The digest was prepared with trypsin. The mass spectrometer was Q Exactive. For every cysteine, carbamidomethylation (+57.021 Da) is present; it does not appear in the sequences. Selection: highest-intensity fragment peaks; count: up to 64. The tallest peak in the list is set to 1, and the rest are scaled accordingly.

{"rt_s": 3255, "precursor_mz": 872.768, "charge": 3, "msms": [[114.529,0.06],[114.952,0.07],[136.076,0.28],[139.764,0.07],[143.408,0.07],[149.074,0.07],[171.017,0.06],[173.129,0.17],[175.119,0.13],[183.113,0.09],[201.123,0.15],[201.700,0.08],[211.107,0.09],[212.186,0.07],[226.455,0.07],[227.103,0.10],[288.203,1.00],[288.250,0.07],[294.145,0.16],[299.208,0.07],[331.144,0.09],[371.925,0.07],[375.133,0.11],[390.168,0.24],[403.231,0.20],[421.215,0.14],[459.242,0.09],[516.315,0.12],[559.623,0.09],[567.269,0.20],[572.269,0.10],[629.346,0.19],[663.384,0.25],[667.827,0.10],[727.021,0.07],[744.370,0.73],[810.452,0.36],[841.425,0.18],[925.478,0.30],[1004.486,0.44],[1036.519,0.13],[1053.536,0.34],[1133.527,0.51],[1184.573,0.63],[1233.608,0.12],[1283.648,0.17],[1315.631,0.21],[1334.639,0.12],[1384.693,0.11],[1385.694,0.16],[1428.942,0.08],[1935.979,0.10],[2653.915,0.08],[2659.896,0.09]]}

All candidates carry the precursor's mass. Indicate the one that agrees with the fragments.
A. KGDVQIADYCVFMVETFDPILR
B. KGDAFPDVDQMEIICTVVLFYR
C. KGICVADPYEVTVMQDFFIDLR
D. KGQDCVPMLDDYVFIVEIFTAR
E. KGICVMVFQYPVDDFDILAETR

Answer: C (KGICVADPYEVTVMQDFFIDLR).

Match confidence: firm, 99%
Interpreted peaks:
y2 288.20
b7 744.37
y9 1184.57
b10 1133.53
b9 1004.49
y6 810.45
y8 1053.54
y7 925.48
Y immonium 136.08
y5 663.38
internal PYE 390.17
b12-H2O 1315.63
b10++ 567.27
y3 403.23
b6 629.35
b8 841.43
y10 1283.65
internal VT-CO 173.13
y11 13C 1385.69
internal VT 201.12
b8++ 421.22
y1 175.12
y8-NH3 1036.52
y4 516.32
internal MQD 375.13
y11 1384.69
internal VT-H2O 183.11
internal GIC 331.14
b4 459.24
b3 299.21